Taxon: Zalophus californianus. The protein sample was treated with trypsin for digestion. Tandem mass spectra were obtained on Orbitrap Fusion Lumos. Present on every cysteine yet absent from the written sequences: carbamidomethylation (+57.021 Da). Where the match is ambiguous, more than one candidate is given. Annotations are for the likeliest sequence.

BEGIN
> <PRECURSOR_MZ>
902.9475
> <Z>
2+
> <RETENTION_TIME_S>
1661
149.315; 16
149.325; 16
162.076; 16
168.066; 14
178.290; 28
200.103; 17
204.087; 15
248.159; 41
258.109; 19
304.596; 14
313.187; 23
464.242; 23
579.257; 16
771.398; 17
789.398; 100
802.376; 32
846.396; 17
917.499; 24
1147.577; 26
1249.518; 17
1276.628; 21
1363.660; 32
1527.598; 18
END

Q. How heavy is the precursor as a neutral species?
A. 1803.880 Da, i.e. (m/z − 1.00728) × 2.

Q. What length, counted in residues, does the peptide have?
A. Residues: 16.

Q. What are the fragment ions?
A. 200.103 AQ internal, 248.159 y2, 258.109 QE internal, 313.187 b3, 464.242 y4, 579.257 y5, 771.398 y7-H2O, 789.398 y7, 802.376 y14-NH3^2, 846.396 y15^2, 917.499 y8, 1147.577 y10, 1276.628 y11, 1363.660 y12

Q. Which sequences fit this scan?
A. IAQESETEKPIDSETK (0.99)

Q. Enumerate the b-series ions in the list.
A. b3.

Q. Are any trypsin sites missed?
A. None were missed.

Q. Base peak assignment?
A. At m/z 789.398 the ion is y7, which denotes the last 7 residues (PIDSETK), charge 1+.